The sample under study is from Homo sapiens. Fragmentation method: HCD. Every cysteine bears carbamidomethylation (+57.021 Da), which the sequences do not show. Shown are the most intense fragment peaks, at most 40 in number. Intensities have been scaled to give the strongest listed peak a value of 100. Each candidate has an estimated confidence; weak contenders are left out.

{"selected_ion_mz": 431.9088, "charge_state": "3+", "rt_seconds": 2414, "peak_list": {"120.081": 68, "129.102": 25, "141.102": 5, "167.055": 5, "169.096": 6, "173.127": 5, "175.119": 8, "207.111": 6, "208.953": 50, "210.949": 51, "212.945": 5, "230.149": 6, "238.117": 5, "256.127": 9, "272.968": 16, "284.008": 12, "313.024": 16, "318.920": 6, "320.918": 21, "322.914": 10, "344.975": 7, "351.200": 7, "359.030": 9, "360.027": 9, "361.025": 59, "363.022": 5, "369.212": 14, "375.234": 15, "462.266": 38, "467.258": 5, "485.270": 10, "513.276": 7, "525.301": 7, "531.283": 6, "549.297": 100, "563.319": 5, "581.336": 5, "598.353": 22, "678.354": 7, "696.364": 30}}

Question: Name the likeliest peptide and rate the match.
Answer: TKPASLFSSSLR
Certainty: 0.99
Other candidates: none close

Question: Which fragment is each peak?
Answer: imm F (120.081), internal-PA-CO (141.102), internal-PA (169.096), y1 (175.119), b2 (230.149), internal-PAS-H2O (238.117), internal-PAS (256.127), internal-PASL (369.212), y3 (375.234), y4 (462.266), b5-H2O (467.258), b5 (485.270), y5-H2O (531.283), y5 (549.297), b6 (598.353), y6-H2O (678.354), y6 (696.364)

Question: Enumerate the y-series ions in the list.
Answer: y1, y3, y4, y5 and y6.

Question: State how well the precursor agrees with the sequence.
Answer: Error -3.3 ppm vs. calculated m/z 431.9102.